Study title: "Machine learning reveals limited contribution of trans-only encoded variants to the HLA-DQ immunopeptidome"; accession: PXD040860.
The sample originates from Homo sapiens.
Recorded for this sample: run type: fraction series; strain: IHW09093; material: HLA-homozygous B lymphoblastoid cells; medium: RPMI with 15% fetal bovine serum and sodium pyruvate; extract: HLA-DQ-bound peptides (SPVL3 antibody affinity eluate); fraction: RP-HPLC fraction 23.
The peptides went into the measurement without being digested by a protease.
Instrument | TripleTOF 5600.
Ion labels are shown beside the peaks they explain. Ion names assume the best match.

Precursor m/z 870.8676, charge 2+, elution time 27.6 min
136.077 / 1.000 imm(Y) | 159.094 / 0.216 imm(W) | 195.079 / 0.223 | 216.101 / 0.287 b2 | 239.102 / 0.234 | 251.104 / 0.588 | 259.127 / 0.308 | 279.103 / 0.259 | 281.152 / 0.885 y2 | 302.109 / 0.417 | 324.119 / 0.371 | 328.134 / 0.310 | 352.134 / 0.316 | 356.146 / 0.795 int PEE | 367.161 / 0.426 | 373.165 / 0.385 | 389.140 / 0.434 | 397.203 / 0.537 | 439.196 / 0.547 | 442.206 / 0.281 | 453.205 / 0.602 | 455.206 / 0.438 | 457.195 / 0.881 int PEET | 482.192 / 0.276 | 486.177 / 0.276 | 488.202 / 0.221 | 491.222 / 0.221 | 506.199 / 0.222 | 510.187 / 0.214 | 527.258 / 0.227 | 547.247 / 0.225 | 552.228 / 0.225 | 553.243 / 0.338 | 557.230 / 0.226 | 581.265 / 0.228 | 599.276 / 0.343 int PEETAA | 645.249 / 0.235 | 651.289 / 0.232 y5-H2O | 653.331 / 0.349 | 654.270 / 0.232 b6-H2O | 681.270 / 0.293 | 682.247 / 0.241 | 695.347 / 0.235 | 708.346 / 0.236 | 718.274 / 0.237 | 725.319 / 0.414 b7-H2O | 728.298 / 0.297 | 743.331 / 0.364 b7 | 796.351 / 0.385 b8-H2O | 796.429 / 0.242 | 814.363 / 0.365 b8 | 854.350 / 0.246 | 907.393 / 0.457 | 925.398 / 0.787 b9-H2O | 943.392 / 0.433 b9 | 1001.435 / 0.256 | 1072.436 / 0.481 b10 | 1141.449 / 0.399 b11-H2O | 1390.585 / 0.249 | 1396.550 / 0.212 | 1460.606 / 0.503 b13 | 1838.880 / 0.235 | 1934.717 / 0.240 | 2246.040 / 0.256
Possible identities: {"TNPEETAAEESWDYV": "probable"}
PTMs: none | Elemental formula: C75H105N17O31 | Monoisotopic mass: 1739.7162 Da | Mass error: +2.5 ppm | Backbone bonds with an ion: 6 of 14 | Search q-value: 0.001 | From protein: Leukocyte antigen CD37 (CD37, P11049) | Location: 132-146 | Species: Homo sapiens | Residues the ladder does not order: T1-N2, P3-A7, S11-D13, Y14-V15